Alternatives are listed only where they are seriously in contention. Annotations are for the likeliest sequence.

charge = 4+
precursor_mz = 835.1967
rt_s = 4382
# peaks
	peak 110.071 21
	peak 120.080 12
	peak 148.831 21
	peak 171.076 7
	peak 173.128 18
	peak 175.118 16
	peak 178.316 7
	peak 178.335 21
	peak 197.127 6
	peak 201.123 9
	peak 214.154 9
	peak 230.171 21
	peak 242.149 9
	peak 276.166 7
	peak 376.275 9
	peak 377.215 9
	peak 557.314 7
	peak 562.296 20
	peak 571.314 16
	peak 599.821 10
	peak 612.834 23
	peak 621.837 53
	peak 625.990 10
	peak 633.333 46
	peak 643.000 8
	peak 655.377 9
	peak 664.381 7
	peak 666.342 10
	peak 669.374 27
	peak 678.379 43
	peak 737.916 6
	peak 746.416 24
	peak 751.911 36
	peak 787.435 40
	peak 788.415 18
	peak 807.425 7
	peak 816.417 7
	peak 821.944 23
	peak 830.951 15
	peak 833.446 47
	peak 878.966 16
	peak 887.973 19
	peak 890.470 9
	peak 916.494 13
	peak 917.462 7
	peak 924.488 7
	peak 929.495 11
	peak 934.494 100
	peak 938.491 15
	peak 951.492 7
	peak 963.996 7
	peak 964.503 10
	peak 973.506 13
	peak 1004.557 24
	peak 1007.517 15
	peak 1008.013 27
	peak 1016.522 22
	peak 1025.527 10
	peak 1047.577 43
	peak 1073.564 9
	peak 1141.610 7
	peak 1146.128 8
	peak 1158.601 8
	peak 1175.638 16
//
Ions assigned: 175.118 y1 +R; 276.166 y2 +T; 377.215 y3 +T; 562.296 y5 +NA; 633.333 y6 +A; 746.416 y7 +I; 833.446 y8 +S; 934.494 y9 +T; 1047.577 y10 +I; 1175.638 y11 +Q; 1004.557 b7; 1141.610 b8 +H; 571.314 b8^2; 621.837 b9^2 +T; 678.379 b10^2 +I; 751.911 b11^2 +F; 787.435 b12^2 +A; 830.951 b13^2 +S; 887.973 b14^2 +N; 938.491 b15^2 +T; 625.990 b15^3; 1025.527 b17^2 +SS; 816.417 y8-17; 916.494 y9-18; 917.462 y9-17; 1158.601 y11-17; 612.834 b9-18^2; 669.374 b10-18^2; 821.944 b13-18^2; 878.966 b14-18^2; 929.495 b15-18^2; 973.506 b16-17^2; 1016.522 b17-18^2; 1073.564 b18-17^2; 201.123 a2; 214.154 internal LQ-28; 242.149 internal LQ; 110.071 Imm-H; 120.080 Imm-F; 230.171 tag ion
Best candidate: LDK(tmt)FAAEHTIFASNTSSLQITSIANATTR
Match confidence: high, 99%
Modifications: a TMT 6/10/11-plex tag on K3 | Calculated monoisotopic mass: 3336.7517 Da | Error: +1.8 ppm | Explained intensity: 77% | Backbone bonds with an ion: 20 of 28 | Protein match: Hydroxyacyl-coenzyme A dehydrogenase, mitochondrial (HADH, Q16836) | Residues: 134-162

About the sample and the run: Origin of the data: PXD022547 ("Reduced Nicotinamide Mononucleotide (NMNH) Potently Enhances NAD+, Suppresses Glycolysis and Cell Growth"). The sample derives from Homo sapiens. Conditions of this sample: material: cultured cells. Cleaved with trypsin. Tandem mass spectra were obtained on Orbitrap Fusion Lumos by means of HCD fragmentation.